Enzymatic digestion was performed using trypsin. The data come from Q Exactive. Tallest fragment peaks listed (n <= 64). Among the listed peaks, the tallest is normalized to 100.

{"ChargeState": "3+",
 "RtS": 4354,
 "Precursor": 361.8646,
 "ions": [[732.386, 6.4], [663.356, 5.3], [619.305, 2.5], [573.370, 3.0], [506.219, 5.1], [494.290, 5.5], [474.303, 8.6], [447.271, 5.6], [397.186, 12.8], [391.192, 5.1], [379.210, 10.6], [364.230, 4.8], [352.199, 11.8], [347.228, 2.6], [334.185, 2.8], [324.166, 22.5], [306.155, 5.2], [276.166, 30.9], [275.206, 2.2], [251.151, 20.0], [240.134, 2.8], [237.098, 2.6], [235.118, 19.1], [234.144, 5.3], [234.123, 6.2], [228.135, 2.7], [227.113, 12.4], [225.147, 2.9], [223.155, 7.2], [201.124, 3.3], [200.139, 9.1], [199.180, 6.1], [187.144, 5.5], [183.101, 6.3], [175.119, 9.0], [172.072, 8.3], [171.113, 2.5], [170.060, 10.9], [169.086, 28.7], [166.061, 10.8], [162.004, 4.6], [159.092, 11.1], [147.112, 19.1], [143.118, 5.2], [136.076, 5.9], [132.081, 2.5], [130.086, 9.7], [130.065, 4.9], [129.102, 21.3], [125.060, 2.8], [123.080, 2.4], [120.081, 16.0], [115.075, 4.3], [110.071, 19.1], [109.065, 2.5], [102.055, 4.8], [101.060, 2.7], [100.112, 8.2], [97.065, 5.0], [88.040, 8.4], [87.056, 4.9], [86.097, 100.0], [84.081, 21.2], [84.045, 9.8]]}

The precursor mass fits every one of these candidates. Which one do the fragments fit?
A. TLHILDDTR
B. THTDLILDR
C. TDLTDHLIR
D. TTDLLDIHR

A, TLHILDDTR.

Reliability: confident
Ion assignments: 175.119 y1 +R, 276.166 y2 +T, 391.192 y3 +D, 506.219 y4 +D, 619.305 y5 +L, 732.386 y6 +I, 352.199 b3 +TLH, 334.185 b3-H2O, 447.271 b4-H2O, 187.144 a2, 86.097 L/I immonium, 88.040 D immonium, 110.071 H immonium